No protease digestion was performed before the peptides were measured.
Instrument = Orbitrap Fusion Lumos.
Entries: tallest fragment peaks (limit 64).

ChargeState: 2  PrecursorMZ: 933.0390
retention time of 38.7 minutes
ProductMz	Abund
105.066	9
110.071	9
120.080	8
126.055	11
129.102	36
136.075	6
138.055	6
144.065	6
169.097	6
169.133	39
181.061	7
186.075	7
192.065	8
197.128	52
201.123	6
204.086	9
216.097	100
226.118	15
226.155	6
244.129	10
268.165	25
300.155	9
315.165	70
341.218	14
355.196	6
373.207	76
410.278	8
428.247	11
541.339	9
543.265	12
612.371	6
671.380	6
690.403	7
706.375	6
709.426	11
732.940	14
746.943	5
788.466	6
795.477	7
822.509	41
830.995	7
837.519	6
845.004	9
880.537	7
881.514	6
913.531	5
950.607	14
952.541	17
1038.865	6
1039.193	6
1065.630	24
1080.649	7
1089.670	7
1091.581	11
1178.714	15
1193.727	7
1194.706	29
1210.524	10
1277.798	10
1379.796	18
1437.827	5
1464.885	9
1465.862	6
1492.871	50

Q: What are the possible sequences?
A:
  SQVLDKPLAKLGEIPVAS, 99%

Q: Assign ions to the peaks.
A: 216.097 b2; 373.207 y4; 315.165 b3; 197.128 int(PV); 1492.871 b14; 169.133 int(PV-CO); 1194.706 y12; 268.165 int(PVA); 1379.796 b13; 952.541 b9; 341.218 int(QVL); 428.247 b4; 244.129 int(DK); 845.004 b16²⁺; 1464.885 a14; 300.155 int(LGE); 410.278 int(KPLA); 1193.727 b11; 795.477 b15²⁺; 1080.649 b10; 690.403 b13²⁺; 881.514 b8; 671.380 b6; 226.155 int(KP); 355.196 y4-H2O; 746.943 b14²⁺; 1437.827 y14; 913.531 y9

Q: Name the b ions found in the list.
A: b2, b3, b4, b6, b8, b9, b10, b11, b13, b14, b15 and b16.